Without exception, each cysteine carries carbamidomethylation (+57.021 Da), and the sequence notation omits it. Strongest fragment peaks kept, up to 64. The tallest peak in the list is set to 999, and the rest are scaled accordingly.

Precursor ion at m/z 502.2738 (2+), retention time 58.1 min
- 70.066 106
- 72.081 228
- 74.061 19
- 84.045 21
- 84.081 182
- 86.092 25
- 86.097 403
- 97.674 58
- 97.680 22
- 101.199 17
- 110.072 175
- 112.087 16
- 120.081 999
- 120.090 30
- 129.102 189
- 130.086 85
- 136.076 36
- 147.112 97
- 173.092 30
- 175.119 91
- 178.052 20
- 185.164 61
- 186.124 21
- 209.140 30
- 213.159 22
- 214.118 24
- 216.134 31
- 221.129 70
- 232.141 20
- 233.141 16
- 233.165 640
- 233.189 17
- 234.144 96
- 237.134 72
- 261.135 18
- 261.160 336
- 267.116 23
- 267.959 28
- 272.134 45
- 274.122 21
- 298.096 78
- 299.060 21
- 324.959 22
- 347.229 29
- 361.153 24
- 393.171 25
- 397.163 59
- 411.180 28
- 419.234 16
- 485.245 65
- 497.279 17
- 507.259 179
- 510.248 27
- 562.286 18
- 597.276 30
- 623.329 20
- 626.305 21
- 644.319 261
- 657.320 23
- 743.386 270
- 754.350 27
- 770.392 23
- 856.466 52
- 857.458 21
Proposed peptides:
- FLVHCLSK 0.99
Calculated mass: 1002.5321 Da; Share of listed intensity explained: 82%; Cleavages seen: 7 of 7; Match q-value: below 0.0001; Taxon: Leishmania tarentolae
Assigned peaks: 120.081 [Imm-F] | 233.165 [a2] | 86.097 [Imm-L/I] | 261.160 [b2] | 743.386 [y6] | 644.319 [y5] | 72.081 [Imm-V] | 129.102 [y1-18] | 84.081 [Imm-K-17] | 507.259 [y4] | 110.072 [Imm-H] | 147.112 [y1] | 234.144 [y2] | 130.086 [y1-17] | 298.096 [int(HC)] | 237.134 [int(VH)] | 185.164 [int(LV-28)] | 397.163 [int(VHC)] | 856.466 [y7] | 216.134 [y2-18] | 209.140 [int(VH-28)] | 347.229 [y3] | 411.180 [int(HCL)] | 510.248 [int(LVHC)] | 361.153 [int(CLS)] | 657.320 [b5] | 770.392 [b6] | 213.159 [int(LV)] | 626.305 [y5-18] | 274.122 [int(CL)] | 497.279 [b4]

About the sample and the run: Species in the dataset: Leishmania tarentolae and Trypanosoma cruzi cruzi. Digestion: trypsin. These are HCD spectra acquired on Q Exactive.